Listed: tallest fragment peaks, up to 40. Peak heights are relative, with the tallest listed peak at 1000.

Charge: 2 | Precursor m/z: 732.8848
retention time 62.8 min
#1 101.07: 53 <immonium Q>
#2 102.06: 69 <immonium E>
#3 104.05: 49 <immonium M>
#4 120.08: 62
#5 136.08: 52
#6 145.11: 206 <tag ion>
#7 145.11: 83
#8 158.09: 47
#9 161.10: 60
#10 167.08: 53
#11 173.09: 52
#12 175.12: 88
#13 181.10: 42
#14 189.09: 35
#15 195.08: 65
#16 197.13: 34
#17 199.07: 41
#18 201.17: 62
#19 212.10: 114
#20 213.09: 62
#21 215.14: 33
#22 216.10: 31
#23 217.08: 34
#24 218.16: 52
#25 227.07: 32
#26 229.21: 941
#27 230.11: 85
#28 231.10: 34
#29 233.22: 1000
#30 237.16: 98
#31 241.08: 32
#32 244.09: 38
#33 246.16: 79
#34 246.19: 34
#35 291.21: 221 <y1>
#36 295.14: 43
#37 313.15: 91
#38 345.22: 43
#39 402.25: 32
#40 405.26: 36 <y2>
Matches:
  [iTRAQ4plex]-IEEGMDQINK[iTRAQ4plex]	tentative, 60%

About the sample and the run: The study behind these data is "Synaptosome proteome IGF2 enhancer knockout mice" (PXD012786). The sample originates from Mus musculus. Experimental condition: strain: 129S1 background; material: striatal synaptosomes; itraq channels: wild type and Igf2 enhancer knockout striatum pools. Peptides were generated by digestion with trypsin. Acquired on Q Exactive.